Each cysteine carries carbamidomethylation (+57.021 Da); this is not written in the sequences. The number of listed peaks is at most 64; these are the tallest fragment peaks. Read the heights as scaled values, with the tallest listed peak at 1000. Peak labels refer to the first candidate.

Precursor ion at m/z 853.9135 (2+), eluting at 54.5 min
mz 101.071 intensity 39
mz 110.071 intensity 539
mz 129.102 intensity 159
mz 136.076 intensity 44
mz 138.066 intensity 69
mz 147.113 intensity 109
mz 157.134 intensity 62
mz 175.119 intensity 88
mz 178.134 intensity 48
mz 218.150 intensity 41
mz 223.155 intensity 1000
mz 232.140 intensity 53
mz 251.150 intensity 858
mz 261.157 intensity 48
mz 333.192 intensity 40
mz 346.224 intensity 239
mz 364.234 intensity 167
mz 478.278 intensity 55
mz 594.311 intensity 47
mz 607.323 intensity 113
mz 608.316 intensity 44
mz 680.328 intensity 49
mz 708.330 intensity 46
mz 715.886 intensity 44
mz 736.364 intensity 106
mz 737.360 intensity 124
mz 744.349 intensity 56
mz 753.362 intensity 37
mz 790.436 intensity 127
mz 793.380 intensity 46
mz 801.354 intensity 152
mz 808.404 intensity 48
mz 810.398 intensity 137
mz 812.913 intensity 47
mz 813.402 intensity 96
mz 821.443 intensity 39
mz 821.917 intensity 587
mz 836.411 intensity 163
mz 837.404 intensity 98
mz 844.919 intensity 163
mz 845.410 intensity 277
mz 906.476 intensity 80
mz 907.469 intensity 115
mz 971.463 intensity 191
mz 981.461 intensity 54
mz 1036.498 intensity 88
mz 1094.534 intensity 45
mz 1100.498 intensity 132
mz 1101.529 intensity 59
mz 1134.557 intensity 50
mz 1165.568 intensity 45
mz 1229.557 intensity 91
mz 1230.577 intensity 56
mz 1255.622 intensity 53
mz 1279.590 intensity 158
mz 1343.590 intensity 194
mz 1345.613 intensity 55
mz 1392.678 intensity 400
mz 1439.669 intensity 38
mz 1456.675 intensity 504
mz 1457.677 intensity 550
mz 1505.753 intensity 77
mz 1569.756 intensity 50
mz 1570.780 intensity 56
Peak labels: 223.155 = a2; 251.150 = b2; 821.917 = precursor-CH4SO++; 1457.677 = y13 13C; 110.071 = imm H; 1456.675 = y13; 1392.678 = y13-CH4SO; 346.224 = b3-H2O; 1343.590 = y12; 971.463 = y9; 364.234 = b3; 1279.590 = y12-CH4SO; 801.354 = y7; 1100.498 = y10; 737.360 = y7-CH4SO; 907.469 = y9-CH4SO; 607.323 = b5; 736.364 = b6; 1229.557 = y11; 175.119 = y1; 906.476 = b8; 1505.753 = y14-CH4SO; 478.278 = b4; 1569.756 = y14; 793.380 = b7; 136.076 = imm Y
Match: HILNEEGLGTSYM[Oxidation]AR 99%
Formula: C72H115N21O25S | Monoisotopic mass: 1705.8094 Da | Mass error: +1.8 ppm | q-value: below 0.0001 | Precursor neutral mass: 1705.812 Da | Residues the ladder does not order: G9-A14

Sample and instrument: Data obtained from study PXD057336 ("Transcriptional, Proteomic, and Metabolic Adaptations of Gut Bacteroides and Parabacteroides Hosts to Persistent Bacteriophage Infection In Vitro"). Digestion was done with trypsin. Spectra from Orbitrap Exploris 480, fragmentation method HCD.